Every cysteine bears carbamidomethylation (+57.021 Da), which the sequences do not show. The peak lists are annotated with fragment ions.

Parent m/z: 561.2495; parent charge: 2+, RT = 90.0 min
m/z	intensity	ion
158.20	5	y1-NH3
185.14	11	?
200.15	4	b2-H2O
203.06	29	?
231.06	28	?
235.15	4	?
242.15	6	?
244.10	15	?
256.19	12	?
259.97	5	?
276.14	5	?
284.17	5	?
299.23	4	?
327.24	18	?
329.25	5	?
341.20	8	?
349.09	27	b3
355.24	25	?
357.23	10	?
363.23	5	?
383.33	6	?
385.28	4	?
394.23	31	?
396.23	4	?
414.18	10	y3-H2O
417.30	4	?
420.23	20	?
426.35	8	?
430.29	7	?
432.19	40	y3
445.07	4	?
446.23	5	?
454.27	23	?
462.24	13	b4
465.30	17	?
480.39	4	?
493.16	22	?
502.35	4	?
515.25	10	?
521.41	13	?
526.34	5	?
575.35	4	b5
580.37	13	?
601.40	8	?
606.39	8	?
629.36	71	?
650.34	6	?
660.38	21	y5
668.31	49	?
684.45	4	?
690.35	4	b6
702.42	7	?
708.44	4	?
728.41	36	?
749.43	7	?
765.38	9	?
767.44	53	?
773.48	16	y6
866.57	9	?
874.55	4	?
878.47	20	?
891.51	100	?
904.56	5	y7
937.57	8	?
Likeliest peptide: CGMLIDPCR (prob. 90%)
PTMs: only the fixed ones
Formula: C44H76N14O14S3
Precursor mass error: +1.5 ppm
Explained intensity: 16%
Cleavages seen: 5 of 8
Order not fixed by the main ion series: C1-G2, P7-R9

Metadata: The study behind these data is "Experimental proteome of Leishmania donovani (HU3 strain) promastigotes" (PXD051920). The sample comes from Leishmania donovani. Deep proteome profiling of Leishmania donovani HU3 promastigotes used for proteogenomic re-annotation of the genome, including new protein-coding genes, N-terminal extensions and post-translational modifications. A single cultured sample was digested by different procedures (S-Trap or in-gel, trypsin or chymotrypsin) and analysed by LC-MS/MS; there are no experimental groups. Recorded for this sample: strain: HU3; material: promastigote cells; time: mid-logarithmic growth phase; medium: RPMI with 10% fetal bovine serum and hemin. Proteolysis: trypsin. Instrument of acquisition: LTQ Orbitrap Velos. Low-resolution MS/MS; allow 0.5 m/z on fragment masses.